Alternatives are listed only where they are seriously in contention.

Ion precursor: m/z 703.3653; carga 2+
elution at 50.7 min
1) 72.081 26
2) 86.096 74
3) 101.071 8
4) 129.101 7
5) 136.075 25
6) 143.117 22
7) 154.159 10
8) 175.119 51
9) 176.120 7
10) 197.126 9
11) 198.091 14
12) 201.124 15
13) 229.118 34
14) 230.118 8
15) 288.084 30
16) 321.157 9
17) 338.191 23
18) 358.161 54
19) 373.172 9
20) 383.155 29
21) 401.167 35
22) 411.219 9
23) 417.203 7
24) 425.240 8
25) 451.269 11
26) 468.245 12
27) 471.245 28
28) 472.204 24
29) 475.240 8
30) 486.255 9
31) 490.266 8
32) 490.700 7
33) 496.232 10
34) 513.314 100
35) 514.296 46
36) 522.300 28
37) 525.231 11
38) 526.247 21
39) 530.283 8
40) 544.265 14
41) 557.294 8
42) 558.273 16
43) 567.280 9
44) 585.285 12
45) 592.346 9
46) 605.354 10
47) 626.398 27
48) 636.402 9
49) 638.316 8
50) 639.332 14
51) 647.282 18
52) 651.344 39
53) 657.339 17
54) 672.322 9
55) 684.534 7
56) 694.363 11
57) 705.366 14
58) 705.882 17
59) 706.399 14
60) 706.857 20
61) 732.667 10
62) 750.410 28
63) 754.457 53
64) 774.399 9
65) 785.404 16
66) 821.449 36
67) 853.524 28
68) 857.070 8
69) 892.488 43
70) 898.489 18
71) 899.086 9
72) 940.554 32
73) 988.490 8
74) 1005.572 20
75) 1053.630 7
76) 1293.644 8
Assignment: LN(+0.98)GDLAAVEALYR - firm
Mods: deamidation on N2
Theoretical neutral mass: 1404.7249 Da
Matched intensity: 41%
Backbone bonds with an ion: 9 of 12
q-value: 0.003
Source protein: SDR family NAD(P)-dependent oxidoreductase (HU747_23025, A0ABR6VD99)
Species: Pseudomonas taiwanensis
Order not fixed by the main ion series: L1-N2, G3-D4, L11-Y12
Interpreted peaks: 175.119 [y1] | 451.269 [y3] | 522.300 [y4] | 651.344 [y5] | 750.410 [y6] | 821.449 [y7] | 892.488 [y8] | 1005.572 [y9] | 229.118 [b2] | 401.167 [b4] | 585.285 [b6] | 321.157 [y2-NH3] | 383.155 [b4-H2O] | 496.232 [b5-H2O] | 567.280 [b6-H2O] | 638.316 [b7-H2O] | 201.124 [a2] | 373.172 [a4] | 557.294 [a6] | 694.363 [precursor-H2O++] | 288.084 [int. N(+0.98)GD] | 72.081 [immonium V] | 86.096 [immonium L/I] | 136.075 [immonium Y] | 176.120 [y1 iso1]

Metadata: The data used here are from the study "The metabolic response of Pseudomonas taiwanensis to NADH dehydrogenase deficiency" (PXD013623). The material is from Pseudomonas taiwanensis. Sample details: strain: VLB120; material: cells. The enzyme used for digestion was trypsin. MS instrument: 6550 iFunnel Q-TOF LC/MS.